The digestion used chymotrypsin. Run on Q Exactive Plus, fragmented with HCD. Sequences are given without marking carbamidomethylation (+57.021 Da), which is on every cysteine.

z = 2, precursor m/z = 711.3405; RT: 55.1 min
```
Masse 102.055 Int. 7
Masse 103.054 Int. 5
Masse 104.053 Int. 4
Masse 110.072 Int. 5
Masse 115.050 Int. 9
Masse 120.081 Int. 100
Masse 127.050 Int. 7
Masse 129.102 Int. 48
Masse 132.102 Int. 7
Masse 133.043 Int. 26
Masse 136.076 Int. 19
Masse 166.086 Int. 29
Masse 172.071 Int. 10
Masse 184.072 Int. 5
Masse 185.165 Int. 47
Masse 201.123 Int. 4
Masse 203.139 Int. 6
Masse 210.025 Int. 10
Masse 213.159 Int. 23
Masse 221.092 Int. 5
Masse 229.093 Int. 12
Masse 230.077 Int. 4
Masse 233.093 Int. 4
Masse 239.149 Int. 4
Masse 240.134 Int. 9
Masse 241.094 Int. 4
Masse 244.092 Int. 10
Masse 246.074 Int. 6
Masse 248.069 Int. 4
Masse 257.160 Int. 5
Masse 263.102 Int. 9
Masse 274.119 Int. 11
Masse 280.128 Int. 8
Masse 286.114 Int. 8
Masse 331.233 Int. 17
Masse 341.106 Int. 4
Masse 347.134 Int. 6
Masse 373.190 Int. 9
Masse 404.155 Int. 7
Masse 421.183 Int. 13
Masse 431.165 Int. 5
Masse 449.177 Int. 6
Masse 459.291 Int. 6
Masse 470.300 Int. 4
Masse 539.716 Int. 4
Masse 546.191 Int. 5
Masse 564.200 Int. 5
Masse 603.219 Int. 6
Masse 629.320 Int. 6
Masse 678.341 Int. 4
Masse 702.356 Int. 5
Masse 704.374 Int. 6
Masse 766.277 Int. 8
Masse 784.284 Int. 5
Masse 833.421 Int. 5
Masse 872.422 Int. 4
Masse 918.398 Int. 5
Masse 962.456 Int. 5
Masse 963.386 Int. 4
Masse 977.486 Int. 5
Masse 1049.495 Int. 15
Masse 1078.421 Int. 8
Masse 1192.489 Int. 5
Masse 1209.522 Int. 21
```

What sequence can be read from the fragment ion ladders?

Given a precursor m/z of 711.3405 and a charge of 2+, the neutral mass equals 1420.666 Da.

In the y series, reading runs from the C-terminus and begins at water plus a proton (19.018):
y1 132.102: +113.084 = L/I
y2 203.139: +71.037 = A
y3 331.233: +128.094 = K
y4 459.291: +128.058 = Q
y6 704.374: +245.083 = a gap that could be M + N
y7 833.421: +129.047 = E
y8 962.456: +129.035 = E
y9 1049.495: +87.039 = S
y10 1209.522: +160.027 = C(+57.02)
Delta (MH+ - last y): 212.15 = a gap that could be L/I + V

Start at 1.007 (a proton) and follow the b series from the N-terminus:
b2 213.159: +212.152 = a gap that could be L/I + V
b3 373.190: +160.031 = C(+57.02)
b 963.386: +590.196 = a gap (residues unknown)

That gives <gap 212.152>CSEE<gap 245.083>QKAL; these steps do not settle the rest. Any L could be I.

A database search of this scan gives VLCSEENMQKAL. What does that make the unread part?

212.152 Da is VL, whose residues add up to 212.152.
245.083 Da is NM, whose residues add up to 245.083.
Total: 1420.669 Da calculated, 1420.666 Da from the precursor.

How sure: firm
Fragment ions:
- 185.165: a2
- 133.043: immonium C(cam)
- 213.159: b2
- 1209.522: y10
- 331.233: y3
- 1049.495: y9
- 373.190: b3
- 102.055: immonium E
- 132.102: y1
- 203.139: y2
- 459.291: y4
- 704.374: y6
- 833.421: y7
- 962.456: y8
- 1192.489: y10-NH3
- 104.053: immonium M
- 963.386: b8